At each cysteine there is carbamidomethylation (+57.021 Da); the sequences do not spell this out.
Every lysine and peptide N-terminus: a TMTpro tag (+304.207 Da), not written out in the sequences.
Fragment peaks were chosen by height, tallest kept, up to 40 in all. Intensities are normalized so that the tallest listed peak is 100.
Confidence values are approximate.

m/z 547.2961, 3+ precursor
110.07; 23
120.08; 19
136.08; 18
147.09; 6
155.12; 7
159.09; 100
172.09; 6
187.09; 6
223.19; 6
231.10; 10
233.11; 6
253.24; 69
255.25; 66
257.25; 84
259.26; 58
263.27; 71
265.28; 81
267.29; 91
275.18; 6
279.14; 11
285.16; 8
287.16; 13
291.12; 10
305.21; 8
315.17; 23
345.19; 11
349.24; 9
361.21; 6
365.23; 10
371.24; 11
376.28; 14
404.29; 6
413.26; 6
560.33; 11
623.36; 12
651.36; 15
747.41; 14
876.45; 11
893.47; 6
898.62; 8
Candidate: VSCLETVWVSR
Certainty: 98%
Modified residues: only the fixed ones | Calculated mass: 1638.8724 Da | Intensity explained: 21% | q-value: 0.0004
Ion assignments:
361.21	y3
747.41	y6
876.45	y7
404.29	b1
651.36	b3
893.47	b5
315.17	y5-NH3 2+
623.36	a3
159.09	immonium W
305.21	tag ion

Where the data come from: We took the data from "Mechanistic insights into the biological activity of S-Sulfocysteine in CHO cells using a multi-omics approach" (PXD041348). The analysed material came from Cricetulus griseus. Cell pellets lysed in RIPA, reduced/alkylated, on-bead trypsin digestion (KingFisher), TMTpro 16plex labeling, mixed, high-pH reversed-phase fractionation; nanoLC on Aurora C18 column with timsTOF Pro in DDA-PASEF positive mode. Recorded for this sample: run type: fraction series; strain: CHO-K1 GS; material: cells; extract: tryptic peptides, high pH reversed-phase fraction; fraction: fraction 3. Digestion was done with trypsin. Measured on timsTOF Pro.